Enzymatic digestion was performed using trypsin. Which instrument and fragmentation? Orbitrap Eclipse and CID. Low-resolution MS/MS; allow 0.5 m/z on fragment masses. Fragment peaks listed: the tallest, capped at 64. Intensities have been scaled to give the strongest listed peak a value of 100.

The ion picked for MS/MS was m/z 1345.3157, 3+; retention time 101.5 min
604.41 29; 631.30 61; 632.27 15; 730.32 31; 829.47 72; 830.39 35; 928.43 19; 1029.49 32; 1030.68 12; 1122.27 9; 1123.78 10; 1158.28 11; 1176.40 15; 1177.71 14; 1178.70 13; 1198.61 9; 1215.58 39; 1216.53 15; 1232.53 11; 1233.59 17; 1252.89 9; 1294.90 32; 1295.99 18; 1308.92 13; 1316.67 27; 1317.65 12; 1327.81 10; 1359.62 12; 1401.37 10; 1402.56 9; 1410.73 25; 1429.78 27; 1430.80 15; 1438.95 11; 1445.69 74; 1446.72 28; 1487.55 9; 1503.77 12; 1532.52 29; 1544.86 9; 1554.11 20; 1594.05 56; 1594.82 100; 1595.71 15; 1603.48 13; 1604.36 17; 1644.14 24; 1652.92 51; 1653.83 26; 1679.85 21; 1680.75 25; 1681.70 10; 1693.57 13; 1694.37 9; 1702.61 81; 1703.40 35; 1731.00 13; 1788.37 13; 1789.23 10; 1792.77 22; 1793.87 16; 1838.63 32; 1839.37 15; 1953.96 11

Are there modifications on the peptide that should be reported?
Yes. Mods: a TMTpro tag on the N-terminus, carbamidomethylation on C7 and carbamidomethylation on C15.

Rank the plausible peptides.
(tmtpro)-LGEPEDC(cam)AGIVSFLC(cam)SEDASYITGETVVVGGGTPSR
Estimated confidence: 0.99

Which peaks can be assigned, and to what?
604.41 is b3 | 631.30 is y7 | 632.27 is y7 M+1 | 730.32 is y8 | 829.47 is y9 | 928.43 is y10 | 1029.49 is y11 | 1030.68 is y11 M+1 | 1176.40 is b8 | 1198.61 is y13-NH3 | 1215.58 is y13 | 1216.53 is y13 M+1 | 1233.59 is b9 | 1294.90 is y25²⁺ | 1316.67 is y14 | 1317.65 is y14 M+1 | 1359.62 is b22²⁺ | 1401.37 is y27²⁺ or b23-H2O²⁺ | 1438.95 is b24²⁺ | 1445.69 is b11 | 1446.72 is b11 M+1 | 1544.86 is b26-H2O²⁺ | 1554.11 is b26²⁺ | 1603.48 is b27²⁺ | 1652.92 is b28²⁺ | 1679.85 is y17 or b13 | 1702.61 is b29²⁺ | 1731.00 is b30²⁺ | 1792.77 is b14 | 1793.87 is b14 M+1 | 1838.63 is b33²⁺